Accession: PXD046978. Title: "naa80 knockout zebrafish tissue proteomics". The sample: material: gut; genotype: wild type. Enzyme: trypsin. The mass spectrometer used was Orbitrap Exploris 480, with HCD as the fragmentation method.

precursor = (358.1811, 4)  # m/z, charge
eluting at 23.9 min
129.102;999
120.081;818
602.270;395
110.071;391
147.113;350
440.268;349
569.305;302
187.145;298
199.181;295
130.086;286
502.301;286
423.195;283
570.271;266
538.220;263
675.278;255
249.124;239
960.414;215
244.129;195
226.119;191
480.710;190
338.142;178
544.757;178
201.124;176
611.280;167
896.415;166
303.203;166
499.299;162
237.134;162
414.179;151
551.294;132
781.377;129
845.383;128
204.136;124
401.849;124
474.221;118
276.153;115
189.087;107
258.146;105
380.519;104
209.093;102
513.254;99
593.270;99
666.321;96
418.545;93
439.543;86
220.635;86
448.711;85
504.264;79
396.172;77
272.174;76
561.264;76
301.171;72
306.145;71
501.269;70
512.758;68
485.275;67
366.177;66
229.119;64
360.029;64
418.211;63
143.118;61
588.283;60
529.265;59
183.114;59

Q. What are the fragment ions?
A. 147.113 is y1 +K; 276.153 is y2 +E; 423.195 is y3 +M(ox); 538.220 is y4 +D; 675.278 is y5 +H; 338.142 is y5(2+); 845.383 is y7 +GI; 960.414 is y8 +D; 480.710 is y8(2+); 544.757 is y9(2+) +K; 602.270 is y10(2+) +D; 401.849 is y10(3+); 439.543 is y11(3+) +I; 504.264 is b9(2+); 129.102 is y1-H2O; 130.086 is y1-NH3; 258.146 is y2-H2O; 474.221 is y4-CH4SO; 611.280 is y5-CH4SO; 306.145 is y5-CH4SO(2+); 896.415 is y8-CH4SO; 448.711 is y8-CH4SO(2+); 512.758 is y9-CH4SO(2+); 570.271 is y10-CH4SO(2+); 593.270 is y10-H2O(2+); 199.181 is a2; 366.177 is internal IHD; 110.071 is imm. H

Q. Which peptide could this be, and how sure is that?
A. {"LIDKDGIHDM(ox)EK": 0.99}

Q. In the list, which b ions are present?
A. b9.

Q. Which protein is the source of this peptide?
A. Proteasome subunit beta (psmb2, Q6DHI9), residues 182 to 193.

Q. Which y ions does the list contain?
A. y1, y2, y3, y4, y5, y7, y8, y9, y10 and y11.